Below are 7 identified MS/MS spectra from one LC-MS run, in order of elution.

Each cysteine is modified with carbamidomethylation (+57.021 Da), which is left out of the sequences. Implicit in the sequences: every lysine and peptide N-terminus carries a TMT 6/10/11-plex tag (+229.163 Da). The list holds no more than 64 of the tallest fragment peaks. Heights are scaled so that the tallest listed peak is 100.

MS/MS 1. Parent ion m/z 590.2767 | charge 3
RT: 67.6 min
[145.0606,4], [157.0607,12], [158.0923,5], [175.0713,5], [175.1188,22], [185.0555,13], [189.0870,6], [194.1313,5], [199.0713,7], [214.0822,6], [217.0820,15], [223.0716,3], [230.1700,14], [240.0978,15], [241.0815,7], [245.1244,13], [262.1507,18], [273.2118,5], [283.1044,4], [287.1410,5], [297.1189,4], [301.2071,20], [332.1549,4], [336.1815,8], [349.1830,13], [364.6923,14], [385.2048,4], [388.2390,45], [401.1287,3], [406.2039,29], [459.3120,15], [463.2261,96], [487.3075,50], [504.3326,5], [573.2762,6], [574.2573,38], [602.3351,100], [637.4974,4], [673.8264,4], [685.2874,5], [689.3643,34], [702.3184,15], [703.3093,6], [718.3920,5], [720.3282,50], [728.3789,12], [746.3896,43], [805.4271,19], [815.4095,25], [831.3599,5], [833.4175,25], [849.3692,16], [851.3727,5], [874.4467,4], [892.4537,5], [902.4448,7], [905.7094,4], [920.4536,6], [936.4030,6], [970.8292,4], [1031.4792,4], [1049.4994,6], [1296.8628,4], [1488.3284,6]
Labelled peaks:
SG internal: 145.0606
SS-H2O internal: 157.0607
y1-NH3: 158.0923
SS internal: 175.0713
y1: 175.1188
SE-CO internal: 189.0870
SE-H2O internal: 199.0713
SE internal: 217.0820
intact tag: 230.1700
y2-NH3: 245.1244
y2: 262.1507
a1: 273.2118
y6-H2O^2: 287.1410
b1: 301.2071
y3-NH3: 332.1549
y3: 349.1830
b2: 388.2390
y4: 406.2039
a3: 459.3120
y5: 463.2261
b3: 487.3075
y6-H2O: 573.2762
y6-NH3: 574.2573
b4: 602.3351
b5: 689.3643
y7-H2O: 702.3184
a6: 718.3920
y7: 720.3282
b6-H2O: 728.3789
b6: 746.3896
a7: 805.4271
b7-H2O: 815.4095
y8-H2O: 831.3599
b7: 833.4175
y8: 849.3692
a8: 892.4537
b8-H2O: 902.4448
b8: 920.4536
y9: 936.4030
b9-H2O: 1031.4792
b9: 1049.4994
Leading candidate: ASVDSGSSEEQGGSSR - confident, 99%
Modifications: only the fixed ones | Calculated mass: 1767.8074 Da | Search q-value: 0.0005 | Source protein: Polymeric immunoglobulin receptor (PIGR, P01833) | Protein's organism: Homo sapiens | Order not fixed by the main ion series: E10-Q11

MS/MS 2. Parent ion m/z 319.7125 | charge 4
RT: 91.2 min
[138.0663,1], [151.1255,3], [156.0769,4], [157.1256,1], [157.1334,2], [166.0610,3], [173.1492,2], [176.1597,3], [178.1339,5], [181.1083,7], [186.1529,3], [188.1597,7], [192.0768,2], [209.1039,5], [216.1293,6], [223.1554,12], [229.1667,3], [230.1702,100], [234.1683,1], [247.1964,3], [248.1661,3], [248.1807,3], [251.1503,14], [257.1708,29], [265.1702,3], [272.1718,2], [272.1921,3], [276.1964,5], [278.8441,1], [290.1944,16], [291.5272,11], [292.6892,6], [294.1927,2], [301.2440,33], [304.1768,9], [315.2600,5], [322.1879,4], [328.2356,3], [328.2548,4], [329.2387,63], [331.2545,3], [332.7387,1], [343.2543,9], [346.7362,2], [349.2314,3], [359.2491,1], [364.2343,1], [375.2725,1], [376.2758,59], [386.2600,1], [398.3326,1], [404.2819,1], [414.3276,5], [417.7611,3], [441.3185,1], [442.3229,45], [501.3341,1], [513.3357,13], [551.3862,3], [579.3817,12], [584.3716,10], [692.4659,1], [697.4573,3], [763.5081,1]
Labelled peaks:
AH-CO internal: 181.1083
AH internal: 209.1039
LH-CO internal: 223.1554
intact tag: 230.1702
LH internal: 251.1503
y2^2: 257.1708
y5^3: 278.8441
b3^2: 290.1944
y3^2: 292.6892
a1: 301.2440
HLA internal: 322.1879
b1: 329.2387
b4^2: 346.7362
y4^2: 349.2314
y1-NH3: 359.2491
LHL internal: 364.2343
y1: 376.2758
a2: 414.3276
y5^2: 417.7611
b2: 442.3229
y2: 513.3357
a3: 551.3862
b3: 579.3817
y3: 584.3716
b4: 692.4659
y4: 697.4573
b5: 763.5081
Leading candidate: VLHLAHK - confident, 99%
Modifications: only the fixed ones | Calculated mass: 1274.8229 Da | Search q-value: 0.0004 | Source protein: Geranylgeranyl transferase type-2 subunit alpha (RABGGTA, Q92696) | Protein's organism: Homo sapiens | Order not fixed by the main ion series: none

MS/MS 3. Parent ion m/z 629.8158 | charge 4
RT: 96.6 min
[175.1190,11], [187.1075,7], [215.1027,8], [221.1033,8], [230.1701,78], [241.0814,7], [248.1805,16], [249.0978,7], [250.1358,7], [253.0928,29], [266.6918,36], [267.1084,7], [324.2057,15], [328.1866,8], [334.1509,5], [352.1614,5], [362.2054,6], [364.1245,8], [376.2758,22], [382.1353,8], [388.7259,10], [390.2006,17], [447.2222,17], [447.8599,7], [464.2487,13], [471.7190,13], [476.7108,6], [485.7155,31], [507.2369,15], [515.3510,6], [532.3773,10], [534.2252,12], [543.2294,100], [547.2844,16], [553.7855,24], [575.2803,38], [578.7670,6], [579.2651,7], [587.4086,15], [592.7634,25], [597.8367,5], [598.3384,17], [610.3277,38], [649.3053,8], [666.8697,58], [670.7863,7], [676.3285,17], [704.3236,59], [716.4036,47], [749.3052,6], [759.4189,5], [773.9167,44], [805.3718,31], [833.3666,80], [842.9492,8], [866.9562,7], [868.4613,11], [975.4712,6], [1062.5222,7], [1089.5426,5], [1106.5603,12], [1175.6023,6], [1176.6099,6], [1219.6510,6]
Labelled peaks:
DV-CO internal: 187.1075
DV internal: 215.1027
intact tag: 230.1701
EH-H2O internal: 249.0978
HD internal: 253.0928
y2^2: 266.6918
EH internal: 267.1084
y3^2: 324.2057
DVL internal: 328.1866
HDV internal: 352.1614
a1: 362.2054
EHD-H2O internal: 364.1245
y1: 376.2758
EHD internal: 382.1353
y4^2: 388.7259
b1: 390.2006
b2: 447.2222
b6-H2O^2: 476.7108
b6^2: 485.7155
y2-NH3: 515.3510
y2: 532.3773
b7-H2O^2: 534.2252
b7^2: 543.2294
a3: 547.2844
y7^2: 553.7855
b3: 575.2803
b8^2: 592.7634
y8^2: 610.3277
b9^2: 649.3053
y9^2: 666.8697
a4: 676.3285
b4: 704.3236
y10^2: 716.4036
y4-NH3: 759.4189
y11^2: 773.9167
a5: 805.3718
b5: 833.3666
y7-NH3: 1089.5426
y7: 1106.5603
y8: 1219.6510
Leading candidate: CGQEEHDVLLSNEEDRK - confident, 99%
Modifications: only the fixed ones | Calculated mass: 2515.2379 Da | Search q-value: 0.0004 | Source protein: Testin (TES, Q9UGI8) | Protein's organism: Homo sapiens | Order not fixed by the main ion series: S11-E13

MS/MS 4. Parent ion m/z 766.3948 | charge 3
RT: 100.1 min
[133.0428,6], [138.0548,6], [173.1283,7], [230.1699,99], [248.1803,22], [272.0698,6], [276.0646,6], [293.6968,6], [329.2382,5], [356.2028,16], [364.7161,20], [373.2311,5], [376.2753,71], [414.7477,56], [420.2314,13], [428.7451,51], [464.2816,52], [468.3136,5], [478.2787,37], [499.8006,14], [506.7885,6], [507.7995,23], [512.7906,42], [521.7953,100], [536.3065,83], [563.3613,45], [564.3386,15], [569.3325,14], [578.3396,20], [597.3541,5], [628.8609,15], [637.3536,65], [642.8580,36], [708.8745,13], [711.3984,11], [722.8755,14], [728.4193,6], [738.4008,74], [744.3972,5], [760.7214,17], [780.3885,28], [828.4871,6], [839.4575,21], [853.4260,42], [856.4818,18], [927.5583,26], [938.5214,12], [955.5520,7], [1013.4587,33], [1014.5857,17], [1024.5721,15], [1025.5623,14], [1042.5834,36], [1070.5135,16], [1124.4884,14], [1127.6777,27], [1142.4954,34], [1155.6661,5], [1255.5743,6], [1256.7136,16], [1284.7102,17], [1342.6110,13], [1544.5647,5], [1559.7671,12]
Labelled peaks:
imm C(cam): 133.0428
intact tag: 230.1699
CD internal: 276.0646
b1: 329.2382
b4-NH3^2: 356.2028
b4^2: 364.7161
y1: 376.2753
b5-NH3^2: 420.2314
b5^2: 428.7451
b2-NH3: 468.3136
b6^2: 478.2787
b7-H2O^2: 512.7906
b7^2: 521.7953
y2: 536.3065
b8-H2O^2: 569.3325
b8^2: 578.3396
b3-NH3: 597.3541
y3: 637.3536
b9^2: 642.8580
b4-NH3: 711.3984
b10^2: 722.8755
b4: 728.4193
y4: 738.4008
precursor-NH3^3: 760.7214
b11^2: 780.3885
a5: 828.4871
b5-NH3: 839.4575
y5: 853.4260
b5: 856.4818
a6: 927.5583
b6-NH3: 938.5214
b6: 955.5520
y6: 1013.4587
a7: 1014.5857
b7-H2O: 1024.5721
b7-NH3: 1025.5623
b7: 1042.5834
y7-H2O: 1124.4884
a8: 1127.6777
y7: 1142.4954
b8: 1155.6661
y8: 1255.5743
a9: 1256.7136
b9: 1284.7102
y9: 1342.6110
b11: 1559.7671
Leading candidate: VRENQVSIECDTTCK - confident, 99%
Modifications: only the fixed ones | Calculated mass: 2296.1557 Da | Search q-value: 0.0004 | Source protein: NF-X1-type zinc finger protein NFXL1 (NFXL1, Q6ZNB6) | Protein's organism: Homo sapiens | Order not fixed by the main ion series: R2-N4

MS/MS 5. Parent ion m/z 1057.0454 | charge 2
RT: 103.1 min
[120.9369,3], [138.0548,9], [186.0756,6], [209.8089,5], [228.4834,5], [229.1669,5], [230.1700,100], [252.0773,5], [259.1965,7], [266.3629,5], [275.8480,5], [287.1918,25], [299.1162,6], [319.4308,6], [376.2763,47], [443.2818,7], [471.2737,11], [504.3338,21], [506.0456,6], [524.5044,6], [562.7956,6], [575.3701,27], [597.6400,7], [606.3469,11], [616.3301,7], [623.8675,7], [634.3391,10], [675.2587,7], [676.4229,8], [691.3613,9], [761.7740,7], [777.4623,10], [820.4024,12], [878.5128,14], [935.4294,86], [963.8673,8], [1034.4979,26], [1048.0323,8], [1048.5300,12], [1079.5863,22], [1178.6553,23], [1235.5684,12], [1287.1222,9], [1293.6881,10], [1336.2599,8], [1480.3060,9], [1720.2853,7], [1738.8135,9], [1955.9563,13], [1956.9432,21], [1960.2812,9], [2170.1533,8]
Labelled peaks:
intact tag: 230.1700
a1: 259.1965
b1: 287.1918
y1: 376.2763
a3: 443.2818
b3: 471.2737
y2: 504.3338
y3: 575.3701
a4: 606.3469
b4-H2O: 616.3301
b4: 634.3391
y4: 676.4229
b5: 691.3613
y5: 777.4623
b6: 820.4024
y6: 878.5128
b7: 935.4294
b8: 1034.4979
precursor-H2O^2: 1048.0323
precursor-NH3^2: 1048.5300
y8: 1079.5863
y9: 1178.6553
b10: 1235.5684
y10: 1293.6881
Leading candidate: GPSYGEDVSNTTTAQK - confident, 99%
Modifications: only the fixed ones | Calculated mass: 2112.0741 Da | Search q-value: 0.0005 | Source protein: Protein PML (PML, P29590) | Protein's organism: Homo sapiens | Order not fixed by the main ion series: P2-S3, S9-N10

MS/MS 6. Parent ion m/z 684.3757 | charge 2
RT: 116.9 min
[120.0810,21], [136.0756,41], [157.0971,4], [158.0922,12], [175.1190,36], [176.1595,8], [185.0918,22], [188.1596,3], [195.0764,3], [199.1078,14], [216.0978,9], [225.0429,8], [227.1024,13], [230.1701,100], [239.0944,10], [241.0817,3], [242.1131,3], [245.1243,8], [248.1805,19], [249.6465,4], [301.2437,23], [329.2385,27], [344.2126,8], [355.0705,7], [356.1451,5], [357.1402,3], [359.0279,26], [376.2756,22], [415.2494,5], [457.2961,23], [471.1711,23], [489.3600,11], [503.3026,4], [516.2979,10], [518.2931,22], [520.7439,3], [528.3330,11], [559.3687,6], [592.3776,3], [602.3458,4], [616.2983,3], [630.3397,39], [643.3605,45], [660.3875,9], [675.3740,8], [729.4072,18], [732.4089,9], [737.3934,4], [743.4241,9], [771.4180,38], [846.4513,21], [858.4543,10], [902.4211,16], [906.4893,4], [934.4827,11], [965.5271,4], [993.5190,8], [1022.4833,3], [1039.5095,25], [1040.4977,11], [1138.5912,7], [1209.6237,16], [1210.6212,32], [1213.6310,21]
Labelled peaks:
imm F: 120.0810
y1-NH3: 158.0922
y1: 175.1190
intact tag: 230.1701
y2-NH3: 245.1243
a1: 301.2437
b1: 329.2385
b3: 503.3026
precursor-H2O^2: 675.3740
b5: 732.4089
y6: 737.3934
b6: 846.4513
a7: 965.5271
b7: 993.5190
y9-NH3: 1022.4833
y9: 1039.5095
Leading candidate: VSSQTNFLSR - confident, 99%
Modifications: only the fixed ones | Calculated mass: 1366.7408 Da | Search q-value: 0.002 | Source protein: Phosphatidylcholine:ceramide cholinephosphotransferase 2 (SGMS2, Q8NHU3) | Protein's organism: Homo sapiens | Order not fixed by the main ion series: L8-S9

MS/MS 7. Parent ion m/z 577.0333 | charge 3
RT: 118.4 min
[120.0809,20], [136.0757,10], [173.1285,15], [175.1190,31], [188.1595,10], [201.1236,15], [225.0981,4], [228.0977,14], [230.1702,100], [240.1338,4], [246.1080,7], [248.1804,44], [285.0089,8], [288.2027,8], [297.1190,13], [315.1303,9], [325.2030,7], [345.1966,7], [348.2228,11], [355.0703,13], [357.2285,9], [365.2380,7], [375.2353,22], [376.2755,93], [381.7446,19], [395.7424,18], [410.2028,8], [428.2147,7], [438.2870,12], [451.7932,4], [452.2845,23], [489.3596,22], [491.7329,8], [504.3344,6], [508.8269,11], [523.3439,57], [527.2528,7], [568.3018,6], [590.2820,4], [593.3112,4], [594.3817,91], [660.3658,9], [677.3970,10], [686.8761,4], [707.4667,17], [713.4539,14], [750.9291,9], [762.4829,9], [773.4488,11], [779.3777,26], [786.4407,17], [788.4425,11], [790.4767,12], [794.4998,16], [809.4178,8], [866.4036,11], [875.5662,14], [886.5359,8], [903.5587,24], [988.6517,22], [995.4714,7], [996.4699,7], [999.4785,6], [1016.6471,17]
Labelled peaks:
imm Y: 136.0757
intact tag: 230.1702
y4-H2O^2: 348.2228
y4^2: 357.2285
y1: 376.2755
b4^2: 395.7424
b5^2: 452.2845
y2: 489.3596
b6^2: 508.8269
b3-NH3: 660.3658
b3: 677.3970
y4: 713.4539
a4: 762.4829
b4-NH3: 773.4488
b4: 790.4767
a5: 875.5662
b5-NH3: 886.5359
b5: 903.5587
a6: 988.6517
b6: 1016.6471
Leading candidate: RQYLLLHSLK - confident, 99%
Modifications: only the fixed ones | Calculated mass: 1728.0816 Da | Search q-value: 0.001 | Source protein: Cullin-associated NEDD8-dissociated protein 1 (CAND1, Q86VP6) | Protein's organism: Homo sapiens | Order not fixed by the main ion series: R1-Y3, H7-S8

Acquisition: This sample is of Homo sapiens origin. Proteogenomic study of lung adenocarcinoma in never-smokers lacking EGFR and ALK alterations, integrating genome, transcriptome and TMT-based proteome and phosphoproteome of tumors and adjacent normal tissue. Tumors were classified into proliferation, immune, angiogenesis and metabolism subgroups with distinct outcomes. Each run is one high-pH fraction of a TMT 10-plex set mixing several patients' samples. Recorded for this sample: material: lung tissue; clinical group: never-smoker lung adenocarcinoma without EGFR or ALK alteration; extract: tryptic peptides, high-pH reversed-phase fraction, global proteome; fraction: 2. Cleavage enzyme: trypsin. Fragmentation: HCD; instrument: Q Exactive.